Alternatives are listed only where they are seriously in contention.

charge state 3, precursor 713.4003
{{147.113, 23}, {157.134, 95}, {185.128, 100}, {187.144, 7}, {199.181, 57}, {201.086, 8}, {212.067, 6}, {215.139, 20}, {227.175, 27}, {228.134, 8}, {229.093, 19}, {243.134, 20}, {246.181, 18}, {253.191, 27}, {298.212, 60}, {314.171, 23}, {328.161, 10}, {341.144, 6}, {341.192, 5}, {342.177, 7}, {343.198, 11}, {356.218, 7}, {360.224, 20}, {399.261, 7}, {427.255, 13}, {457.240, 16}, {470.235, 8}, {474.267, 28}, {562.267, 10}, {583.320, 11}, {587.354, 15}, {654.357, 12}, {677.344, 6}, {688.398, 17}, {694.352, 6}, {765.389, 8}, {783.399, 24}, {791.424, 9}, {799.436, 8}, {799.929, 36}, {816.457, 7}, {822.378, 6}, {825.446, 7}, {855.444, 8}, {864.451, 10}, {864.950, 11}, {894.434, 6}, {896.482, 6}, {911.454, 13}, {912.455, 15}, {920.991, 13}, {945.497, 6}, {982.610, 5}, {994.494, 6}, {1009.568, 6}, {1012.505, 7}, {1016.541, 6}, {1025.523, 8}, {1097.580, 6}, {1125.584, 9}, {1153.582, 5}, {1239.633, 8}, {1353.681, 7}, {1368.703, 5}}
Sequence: ALIIEPSRELAEQTLNNVK (prob. 99%)
Formula: C93H160N26O31 | Precursor error: +2.2 ppm | Explained intensity: 76% | Cleavages seen: 14 of 18 | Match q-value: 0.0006 | From protein: ATP-dependent RNA helicase DDX1 (ddx1, A2VD92) | Location: 289-307 | Neutral mass: 2137.179 Da
Peak annotations:
147.113  y1
246.181  y2
360.224  y3
474.267  y4
587.354  y5
688.398  y6
816.457  y7
945.497  y8
1016.541  y9
799.929  y14^2+
864.451  y15^2+
920.991  y16^2+
185.128  b2
298.212  b3
1009.568  b9
343.198  y3-NH3
457.240  y4-NH3
799.436  y7-NH3
855.444  y15-H2O^2+
157.134  a2
187.144  internal TL-CO
199.181  internal LI-CO
201.086  internal AE
215.139  internal TL
227.175  internal LI
228.134  internal LN
229.093  internal NN
243.134  internal IE
314.171  internal ELA
328.161  internal NNV
341.192  internal PSR
342.177  internal LNN
356.218  internal IIE
470.235  internal EPSR
583.320  internal PSREL
654.357  internal PSRELA
864.950  y15^2+ isotope

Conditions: Sample organism: Xenopus laevis. Sample details: material: oocyte lysate, cross-linked, size-exclusion void-volume fractions; time: stage II oocyte. Peptides were produced with trypsin as the protease. Data acquired on Q Exactive.